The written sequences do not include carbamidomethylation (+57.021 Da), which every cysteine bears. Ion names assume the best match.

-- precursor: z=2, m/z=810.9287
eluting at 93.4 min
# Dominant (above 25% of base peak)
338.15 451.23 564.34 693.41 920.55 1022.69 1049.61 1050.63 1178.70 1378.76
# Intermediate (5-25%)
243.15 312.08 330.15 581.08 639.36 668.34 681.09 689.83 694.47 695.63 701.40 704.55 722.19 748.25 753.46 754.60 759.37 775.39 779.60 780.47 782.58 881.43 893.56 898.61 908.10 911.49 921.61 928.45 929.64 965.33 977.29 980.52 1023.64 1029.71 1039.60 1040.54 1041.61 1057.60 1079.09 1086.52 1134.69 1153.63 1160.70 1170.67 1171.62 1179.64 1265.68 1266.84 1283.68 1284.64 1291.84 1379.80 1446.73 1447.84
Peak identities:
338.15: y2 +YR
451.23: y3 +I
564.34: y4 +L
693.41: y5 +E
920.55: y7 +NL
1049.61: y8 +E
1178.70: y9 +E
1291.84: y10 +L
1378.76: y11 +S
689.83: y11^2
754.60: y12^2 +E
243.15: b2 +LE
330.15: b3 +S
701.40: b6 +LEE
928.45: b8 +NL
1057.60: b9 +E
1170.67: b10 +L
1283.68: b11 +I
1446.73: b12 +Y
911.49: b8-NH3
1039.60: b9-H2O
1153.63: b10-NH3
1265.68: b11-H2O
694.47: y5+i
921.61: y7+i
929.64: b8+i
1050.63: y8+i
1171.62: b10+i
1179.64: y9+i
1284.64: b11+i
1379.80: y11+i
1447.84: b12+i
Interpretation: LESLEENLELIYR, probability 99%
PTMs: none
Molecular formula: C72H117N17O25
Precursor mass error: +1.4 ppm
Share of listed intensity explained: 71%
Bond coverage: 11 of 12
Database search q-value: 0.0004
Protein: DNA-directed RNA polymerase subunit beta (rpoB, Q5ZZS1)
Organism: Mesomycoplasma hyopneumoniae
Neutral mass: 1619.843 Da

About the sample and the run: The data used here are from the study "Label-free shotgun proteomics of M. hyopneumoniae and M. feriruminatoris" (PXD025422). Species in the dataset: Mesomycoplasma hyopneumoniae 232 and Mycoplasma feriruminatoris. The sample: strain: 232; material: cells; medium: Hayflick medium without glucose with 0.5% sodium pyruvate; time: 48 h growth. Peptides were produced with trypsin as the protease. Peptides were fragmented with CID and the spectra were recorded on LTQ Orbitrap Velos. Fragments were measured at unit resolution, so match them within 0.5 m/z.